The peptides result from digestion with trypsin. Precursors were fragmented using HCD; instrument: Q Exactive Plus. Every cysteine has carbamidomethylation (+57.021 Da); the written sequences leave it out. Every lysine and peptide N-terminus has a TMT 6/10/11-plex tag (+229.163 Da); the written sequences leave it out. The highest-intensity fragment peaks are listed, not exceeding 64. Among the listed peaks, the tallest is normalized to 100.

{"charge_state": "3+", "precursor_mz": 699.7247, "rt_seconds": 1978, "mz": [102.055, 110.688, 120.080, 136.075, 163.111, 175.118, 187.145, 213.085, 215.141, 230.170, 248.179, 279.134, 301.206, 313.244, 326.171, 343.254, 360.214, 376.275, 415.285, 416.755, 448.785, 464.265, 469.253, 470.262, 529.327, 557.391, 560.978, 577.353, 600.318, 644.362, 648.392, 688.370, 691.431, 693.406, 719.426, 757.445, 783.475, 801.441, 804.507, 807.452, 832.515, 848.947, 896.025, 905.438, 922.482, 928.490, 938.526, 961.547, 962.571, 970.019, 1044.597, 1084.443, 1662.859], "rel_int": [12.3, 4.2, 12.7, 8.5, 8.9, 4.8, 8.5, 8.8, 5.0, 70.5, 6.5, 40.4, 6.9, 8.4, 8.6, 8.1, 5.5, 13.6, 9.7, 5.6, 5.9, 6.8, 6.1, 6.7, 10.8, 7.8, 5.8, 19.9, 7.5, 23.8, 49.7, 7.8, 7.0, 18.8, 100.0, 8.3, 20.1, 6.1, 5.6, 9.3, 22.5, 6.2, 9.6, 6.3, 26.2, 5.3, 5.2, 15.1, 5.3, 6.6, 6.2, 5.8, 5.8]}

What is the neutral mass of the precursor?
The expression (m/z − 1.00728) × 3 evaluates to 2096.152 Da.

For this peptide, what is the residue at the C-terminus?
Tyrosine (Y)

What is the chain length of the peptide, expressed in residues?
Residues: 15.

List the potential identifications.
AYLAALETLDNGKPY (confidence 99%)

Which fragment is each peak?
102.06 immonium E
136.08 immonium Y
230.17 tag ion
279.13 y2
301.21 b1
415.29 internal GK
464.27 b2
529.33 internal NGK
577.35 b3
648.39 b4
691.43 a5
693.41 y4
719.43 b5
807.45 y5
832.52 b6
922.48 y6
961.55 b7
1044.60 b8-H2O

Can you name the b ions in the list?
b1, b2, b3, b4, b5, b6 and b7.

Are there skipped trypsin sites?
None were missed.

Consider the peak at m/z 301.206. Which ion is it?
The ion b1 gives the peak at m/z 301.206; it corresponds to the first residue (A), charge 1+.